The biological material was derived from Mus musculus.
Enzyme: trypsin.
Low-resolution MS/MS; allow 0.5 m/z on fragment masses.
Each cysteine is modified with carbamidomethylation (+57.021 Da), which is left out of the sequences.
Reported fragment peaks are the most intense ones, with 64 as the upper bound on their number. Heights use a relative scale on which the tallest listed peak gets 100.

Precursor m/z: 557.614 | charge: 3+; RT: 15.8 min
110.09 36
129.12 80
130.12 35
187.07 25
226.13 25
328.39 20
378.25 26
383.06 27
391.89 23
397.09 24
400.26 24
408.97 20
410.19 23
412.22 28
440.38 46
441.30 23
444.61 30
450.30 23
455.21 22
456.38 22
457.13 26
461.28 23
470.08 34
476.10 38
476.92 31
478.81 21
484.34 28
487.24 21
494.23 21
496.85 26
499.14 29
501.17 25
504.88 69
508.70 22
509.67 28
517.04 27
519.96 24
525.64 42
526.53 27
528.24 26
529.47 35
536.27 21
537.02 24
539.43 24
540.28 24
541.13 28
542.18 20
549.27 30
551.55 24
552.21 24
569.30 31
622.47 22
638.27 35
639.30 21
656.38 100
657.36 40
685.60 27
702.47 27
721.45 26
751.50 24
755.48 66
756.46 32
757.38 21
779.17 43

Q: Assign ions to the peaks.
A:
440.38  y3
569.30  y4
656.38  y5
755.48  y6
476.10  y8²⁺
519.96  y9²⁺
187.07  b2
129.12  y1-H2O
412.22  b4-NH3
110.09  imm H
657.36  y5 isotope
756.46  y6 isotope

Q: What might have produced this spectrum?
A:
  ADNKGM[Oxidation]SPVVSEHRK (confident)